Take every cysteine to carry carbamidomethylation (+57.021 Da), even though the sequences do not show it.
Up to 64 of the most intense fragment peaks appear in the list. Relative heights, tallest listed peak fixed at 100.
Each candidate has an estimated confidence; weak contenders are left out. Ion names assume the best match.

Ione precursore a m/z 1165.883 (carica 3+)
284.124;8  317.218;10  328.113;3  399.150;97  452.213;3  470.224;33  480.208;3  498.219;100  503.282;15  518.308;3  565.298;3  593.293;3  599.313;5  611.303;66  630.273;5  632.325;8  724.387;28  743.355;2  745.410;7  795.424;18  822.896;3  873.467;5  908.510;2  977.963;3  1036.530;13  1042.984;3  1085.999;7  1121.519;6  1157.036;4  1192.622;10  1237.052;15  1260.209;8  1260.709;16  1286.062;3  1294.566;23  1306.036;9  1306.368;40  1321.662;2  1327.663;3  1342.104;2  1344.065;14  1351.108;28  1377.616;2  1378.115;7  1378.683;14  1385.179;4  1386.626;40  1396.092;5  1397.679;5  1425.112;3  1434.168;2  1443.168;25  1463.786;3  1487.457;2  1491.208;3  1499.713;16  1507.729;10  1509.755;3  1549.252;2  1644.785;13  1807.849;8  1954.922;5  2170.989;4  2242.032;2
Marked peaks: 284.124 -> b3 | 317.218 -> y3 | 399.150 -> b4 | 470.224 -> a5 | 480.208 -> b5-H2O | 498.219 -> b5 | 503.282 -> y5 | 593.293 -> b6-H2O | 611.303 -> b6 | 632.325 -> y6 | 724.387 -> b7 | 745.410 -> y7 | 795.424 -> b8 | 822.896 -> y15++ | 873.467 -> y8 | 908.510 -> b9 | 977.963 -> y17++ | 1036.530 -> y9 | 1085.999 -> y19++ | 1121.519 -> y20++ | 1157.036 -> y21++ | 1192.622 -> y11 | 1237.052 -> y22++ | 1286.062 -> y23-NH3++ | 1294.566 -> y23++ | 1321.662 -> y12 | 1342.104 -> y24-H2O++ | 1351.108 -> y24++ | 1377.616 -> y25-H2O++ | 1378.115 -> y25-NH3++ | 1378.683 -> y13 | 1386.626 -> y25++ | 1434.168 -> y26-H2O++ | 1443.168 -> y26++ | 1491.208 -> y27-NH3++ | 1499.713 -> y27++ | 1507.729 -> y14 | 1549.252 -> y28++ | 1644.785 -> y15 | 1807.849 -> y16 | 1954.922 -> y17 | 2170.989 -> y19 | 2242.032 -> y20
Plausible peptides:
#1 [+26.0157]-AGEDVLLALDCAASEFYHEGEGVYQLEGEGLK [very likely]
Theoretical neutral mass: 3494.6188 Da
Intensity explained: 83%
Bonds covered: 24 of 31
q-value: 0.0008
Precursor neutral mass: 3494.627 Da
Order not fixed by the main ion series: A1-E3, S14-E15, G22-V23, G28-E29, G30-K32

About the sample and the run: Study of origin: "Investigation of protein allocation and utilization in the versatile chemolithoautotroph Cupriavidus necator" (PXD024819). Organism(s): Cupriavidus necator H16. Conditions of this sample: strain: H16 (DSM 428); genome: GCA_000009285.2; material: whole cells; setting: chemostat steady state; medium: minimal medium, ammonium limitation (fructose carbon source); dilution rate: 0.20 per hour. Protease for the digest: trypsin. Measured on Q Exactive HF (HCD).